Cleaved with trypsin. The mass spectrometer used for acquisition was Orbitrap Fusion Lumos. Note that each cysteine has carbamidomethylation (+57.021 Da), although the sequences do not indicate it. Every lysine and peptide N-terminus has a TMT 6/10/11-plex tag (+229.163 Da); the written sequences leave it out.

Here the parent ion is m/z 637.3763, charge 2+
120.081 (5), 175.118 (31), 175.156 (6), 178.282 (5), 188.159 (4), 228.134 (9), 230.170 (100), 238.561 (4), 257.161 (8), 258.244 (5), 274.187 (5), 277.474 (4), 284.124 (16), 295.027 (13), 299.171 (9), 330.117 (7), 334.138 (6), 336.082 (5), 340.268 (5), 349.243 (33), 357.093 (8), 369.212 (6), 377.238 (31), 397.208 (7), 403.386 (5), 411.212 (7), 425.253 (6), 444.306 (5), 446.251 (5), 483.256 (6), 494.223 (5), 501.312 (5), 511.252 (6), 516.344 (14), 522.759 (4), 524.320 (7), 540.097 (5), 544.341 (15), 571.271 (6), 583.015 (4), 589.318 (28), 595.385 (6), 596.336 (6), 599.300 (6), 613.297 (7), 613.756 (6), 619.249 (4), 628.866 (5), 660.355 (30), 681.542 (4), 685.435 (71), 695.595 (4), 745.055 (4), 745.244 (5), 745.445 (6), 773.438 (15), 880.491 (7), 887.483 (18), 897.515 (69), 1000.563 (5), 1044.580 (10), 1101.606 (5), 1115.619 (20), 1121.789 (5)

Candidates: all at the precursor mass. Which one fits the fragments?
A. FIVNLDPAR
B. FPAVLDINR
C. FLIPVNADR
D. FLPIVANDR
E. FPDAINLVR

E
b and y ions matched: 3 for A, 3 for B, 3 for C, 3 for D and 11 for E.

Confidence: 0.99
Ions assigned: tag ion 230.170; y6 685.435; y8 897.515; a1 349.243; y1 175.118; b1 377.238; b4 660.355; b3 589.318; b6 887.483; PDA internal 284.124; b5 773.438; AIN internal 299.171; IN internal 228.134; y2-NH3 257.161; y8-NH3 880.491; PDAI internal 397.208; PDAIN internal 511.252; a5 745.445; y2 274.187; prec-NH3(2+) 628.866; b7 1000.563; y4 501.312; immonium F 120.081